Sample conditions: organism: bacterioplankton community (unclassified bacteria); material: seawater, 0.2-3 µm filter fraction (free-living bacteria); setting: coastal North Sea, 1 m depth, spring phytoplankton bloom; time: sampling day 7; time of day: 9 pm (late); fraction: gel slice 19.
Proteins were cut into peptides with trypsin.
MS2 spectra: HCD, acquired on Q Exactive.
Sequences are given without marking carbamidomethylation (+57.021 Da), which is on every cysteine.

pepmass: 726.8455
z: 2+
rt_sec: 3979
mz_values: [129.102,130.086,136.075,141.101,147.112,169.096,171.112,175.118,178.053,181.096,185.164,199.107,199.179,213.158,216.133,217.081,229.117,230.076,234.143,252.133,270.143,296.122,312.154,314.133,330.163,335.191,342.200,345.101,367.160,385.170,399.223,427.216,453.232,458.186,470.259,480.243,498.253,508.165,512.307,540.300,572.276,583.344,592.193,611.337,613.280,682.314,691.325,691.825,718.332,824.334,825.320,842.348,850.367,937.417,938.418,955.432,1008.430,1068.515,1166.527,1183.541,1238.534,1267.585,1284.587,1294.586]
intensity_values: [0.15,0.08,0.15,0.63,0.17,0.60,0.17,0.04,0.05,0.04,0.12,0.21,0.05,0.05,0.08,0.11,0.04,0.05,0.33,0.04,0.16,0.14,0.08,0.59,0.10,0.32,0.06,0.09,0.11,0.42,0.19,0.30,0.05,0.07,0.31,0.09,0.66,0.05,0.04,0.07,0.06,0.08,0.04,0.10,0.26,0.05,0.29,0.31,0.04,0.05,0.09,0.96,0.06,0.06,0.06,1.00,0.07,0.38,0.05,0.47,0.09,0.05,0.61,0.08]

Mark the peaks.
147.11 -> y1 +K, 234.14 -> y2 +S, 335.19 -> y3 +T, 613.28 -> y5 +DY, 842.35 -> y7 +ND, 1068.52 -> y9 +LL, 1183.54 -> y10 +D, 1284.59 -> y11 +T, 691.33 -> y12++ +P, 169.10 -> b2 +AP, 270.14 -> b3 +T, 385.17 -> b4 +D, 498.25 -> b5 +L, 611.34 -> b6 +L, 955.43 -> b9 +NDD, 129.10 -> y1-H2O, 130.09 -> y1-NH3, 216.13 -> y2-H2O, 824.33 -> y7-H2O, 825.32 -> y7-NH3, 682.31 -> y12-H2O++, 252.13 -> b3-H2O, 367.16 -> b4-H2O, 480.24 -> b5-H2O, 937.42 -> b9-H2O, 141.10 -> a2, 470.26 -> a5, 583.34 -> a6, 718.33 -> prec-NH3++, 171.11 -> int(PT-CO), 181.10 -> int(PT-H2O), 199.11 -> int(PT), 217.08 -> int(TD), 229.12 -> int(DL), 230.08 -> int(ND), 296.12 -> int(PTD-H2O), 312.15 -> int(TDL-H2O), 314.13 -> int(PTD), 330.16 -> int(TDL), 342.20 -> int(DLL), 345.10 -> int(NDD), 427.22 -> int(PTDL), 458.19 -> int(LNDD), 508.17 -> int(NDDY), 540.30 -> int(PTDLL), 136.08 -> Imm-Y, 691.83 -> y12++ iso1, 938.42 -> b9-H2O iso1

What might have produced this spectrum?
APTDLLNDDYTSK
Certainty: 99%

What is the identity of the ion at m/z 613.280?
m/z 613.280 is labelled y5, which refers to the last 5 residues (DYTSK), charge 1+.